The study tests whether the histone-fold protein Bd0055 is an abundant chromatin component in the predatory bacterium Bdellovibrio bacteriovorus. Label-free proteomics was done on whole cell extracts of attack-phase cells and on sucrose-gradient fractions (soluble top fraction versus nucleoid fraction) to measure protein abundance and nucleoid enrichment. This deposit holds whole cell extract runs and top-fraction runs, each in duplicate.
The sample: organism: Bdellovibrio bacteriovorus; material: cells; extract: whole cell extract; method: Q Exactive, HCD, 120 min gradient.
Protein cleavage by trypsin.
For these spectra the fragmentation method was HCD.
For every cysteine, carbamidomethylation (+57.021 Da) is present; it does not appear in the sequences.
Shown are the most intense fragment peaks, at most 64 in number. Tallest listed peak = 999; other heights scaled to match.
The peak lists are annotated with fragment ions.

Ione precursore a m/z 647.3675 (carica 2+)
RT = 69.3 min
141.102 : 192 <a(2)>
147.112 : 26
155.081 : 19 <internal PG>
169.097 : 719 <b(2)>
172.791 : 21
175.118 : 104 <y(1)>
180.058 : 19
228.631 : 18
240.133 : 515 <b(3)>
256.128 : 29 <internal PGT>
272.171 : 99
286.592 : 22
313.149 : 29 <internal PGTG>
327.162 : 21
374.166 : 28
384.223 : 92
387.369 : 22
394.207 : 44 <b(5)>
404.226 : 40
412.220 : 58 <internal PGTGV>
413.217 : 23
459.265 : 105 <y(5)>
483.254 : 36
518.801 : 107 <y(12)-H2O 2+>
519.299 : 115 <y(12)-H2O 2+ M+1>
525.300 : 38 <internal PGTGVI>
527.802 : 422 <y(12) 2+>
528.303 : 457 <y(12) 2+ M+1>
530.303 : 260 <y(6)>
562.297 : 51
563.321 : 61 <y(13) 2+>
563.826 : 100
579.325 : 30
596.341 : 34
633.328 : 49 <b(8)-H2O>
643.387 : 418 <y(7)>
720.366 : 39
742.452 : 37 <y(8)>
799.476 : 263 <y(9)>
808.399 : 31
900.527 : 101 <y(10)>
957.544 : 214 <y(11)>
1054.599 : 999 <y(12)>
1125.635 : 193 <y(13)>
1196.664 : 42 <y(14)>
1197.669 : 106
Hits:
* PAAPGTGVIAGGAVR (secure)
Explained intensity: 87%; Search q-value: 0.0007; Protein's organism: Bdellovibrio bacteriovorus